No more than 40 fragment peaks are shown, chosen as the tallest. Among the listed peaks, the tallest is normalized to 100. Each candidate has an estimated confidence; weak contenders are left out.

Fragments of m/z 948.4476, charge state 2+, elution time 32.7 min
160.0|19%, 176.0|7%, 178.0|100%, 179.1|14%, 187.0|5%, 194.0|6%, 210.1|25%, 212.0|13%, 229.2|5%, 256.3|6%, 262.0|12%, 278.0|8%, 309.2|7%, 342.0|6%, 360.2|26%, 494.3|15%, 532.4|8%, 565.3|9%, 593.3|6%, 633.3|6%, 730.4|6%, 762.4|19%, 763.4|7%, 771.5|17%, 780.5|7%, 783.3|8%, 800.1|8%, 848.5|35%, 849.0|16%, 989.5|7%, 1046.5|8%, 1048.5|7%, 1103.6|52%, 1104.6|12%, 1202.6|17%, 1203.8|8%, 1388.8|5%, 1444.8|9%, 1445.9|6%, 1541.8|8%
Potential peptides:
- EAPGPGGQVGGQVETGDAGGR, probability 0.99
Modifications: none
Molecular formula: C76H122N26O31
Mass error: +2.0 ppm
Bond coverage: 12 of 20
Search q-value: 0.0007
Measured neutral mass: 1894.881 Da
Fragment ions: 360.2 (y4) | 532.4 (y6 +GD) | 633.3 (y7 +T) | 762.4 (y8 +E) | 989.5 (y10 +QV) | 1046.5 (y11 +G) | 1103.6 (y12 +G) | 1202.6 (y13 +V) | 1444.8 (y16 +GGQ) | 1541.8 (y17 +P) | 771.5 (y17²⁺) | 800.1 (y18²⁺ +G) | 848.5 (y19²⁺ +P) | 763.4 (y8 13C) | 1104.6 (y12 13C) | 1203.8 (y13 13C) | 1445.9 (y16 13C)

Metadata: The digest was prepared with trypsin. For these spectra the fragmentation method was HCD. Fragment tolerance: 0.5 m/z.